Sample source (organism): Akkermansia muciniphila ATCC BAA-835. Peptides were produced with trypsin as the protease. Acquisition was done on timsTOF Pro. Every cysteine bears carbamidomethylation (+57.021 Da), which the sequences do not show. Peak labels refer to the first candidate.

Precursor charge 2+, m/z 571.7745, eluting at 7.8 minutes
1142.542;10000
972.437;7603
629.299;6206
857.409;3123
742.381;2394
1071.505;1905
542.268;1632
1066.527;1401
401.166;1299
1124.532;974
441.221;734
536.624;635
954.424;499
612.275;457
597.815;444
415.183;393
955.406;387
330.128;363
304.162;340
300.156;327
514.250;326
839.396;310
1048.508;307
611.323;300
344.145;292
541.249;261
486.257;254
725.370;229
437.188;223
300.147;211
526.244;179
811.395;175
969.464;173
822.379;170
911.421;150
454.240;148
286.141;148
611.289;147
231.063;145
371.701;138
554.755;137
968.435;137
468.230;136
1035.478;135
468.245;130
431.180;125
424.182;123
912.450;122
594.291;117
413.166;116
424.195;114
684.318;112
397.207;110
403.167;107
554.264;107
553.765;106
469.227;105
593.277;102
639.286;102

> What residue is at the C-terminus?
Arginine (R)

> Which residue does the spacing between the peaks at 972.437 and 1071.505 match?
It works out to 99.068, which fits valine (V) (residue mass 99.068).

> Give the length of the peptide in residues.
It has 10 residues.

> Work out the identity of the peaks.
304.162 → y2
441.221 → y3
542.268 → y4
629.299 → y5
742.381 → y6
857.409 → y7
972.437 → y8
1071.505 → y9
286.141 → b3
401.166 → b4
514.250 → b5
839.396 → b8
968.435 → b9
424.195 → y3-17
611.289 → y5-18
612.275 → y5-17
954.424 → y8-18
955.406 → y8-17
684.318 → b7-18
486.257 → a5
811.395 → a8
1142.542 → precursor
231.063 → internal-DD
330.128 → internal-VDD
344.145 → internal-DDL
431.180 → internal-DDLS

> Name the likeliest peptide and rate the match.
AVDDLSTHER, high

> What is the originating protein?
LL-diaminopimelate aminotransferase (Amuc_1185, B2URC5), residues 179 to 188.

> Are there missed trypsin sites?
Missed sites: 0.